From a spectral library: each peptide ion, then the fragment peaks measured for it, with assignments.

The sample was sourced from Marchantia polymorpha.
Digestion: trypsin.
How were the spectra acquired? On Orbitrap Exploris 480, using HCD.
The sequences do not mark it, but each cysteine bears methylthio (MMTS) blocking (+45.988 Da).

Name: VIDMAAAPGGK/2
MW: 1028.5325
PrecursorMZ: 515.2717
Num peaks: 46
129.102 4 y1-H2O
130.086 1 y1-NH3
143.082 1 int AA
147.113 3 y1
155.081 1 int PG
157.133 4
169.097 1 int AP
171.076 2
185.129 3
185.165 77 a2
186.123 1 y2-H2O
201.123 1 int ID-CO
203.085 2 int MA
204.134 5 y2
212.103 3 int PGG
213.159 16 b2
219.079 4 int DM-CO
229.118 4 int ID
230.113 3
247.074 5 int DM
261.155 6 y3
274.122 2 int MAA
283.140 1 int APGG
318.111 10 int DMA
328.186 20 b3
329.146 2
340.197 6 y4-H2O
358.208 100 y4
360.158 2 int IDM
373.208 2
383.230 1
384.188 2
389.149 10 int DMAA
411.234 3
415.163 1
429.245 18 y5
460.185 4
500.282 13 y6
571.319 18 y7
660.318 1
702.360 10 y8
731.354 2
799.374 2 y9-H2O
817.386 33 y9
900.502 1
930.470 4 y10
Estimated confidence: 0.99